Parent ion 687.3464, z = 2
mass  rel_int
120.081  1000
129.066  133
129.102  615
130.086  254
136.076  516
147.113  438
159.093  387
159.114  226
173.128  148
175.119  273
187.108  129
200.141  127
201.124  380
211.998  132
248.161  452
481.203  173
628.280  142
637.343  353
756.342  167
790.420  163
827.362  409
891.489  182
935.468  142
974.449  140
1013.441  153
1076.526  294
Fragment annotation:
147.113 → y1
248.161 → y2
481.203 → b4
628.280 → b5
756.342 → b6
827.362 → b7
1013.441 → b8
129.102 → y1-H2O
130.086 → y1-NH3
201.124 → a2
120.081 → F immonium
159.093 → W immonium
Proposed peptide: DLDHFQAWLTK - 0.99
Formula: C64H92N16O18
Monoisotopic mass: 1372.6776 Da
Explained intensity: 61%
Bond coverage: 7 of 10
Stretches of unproven order: D1-H4

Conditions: Protease for the digest: trypsin. Spectrometer: Q Exactive HF.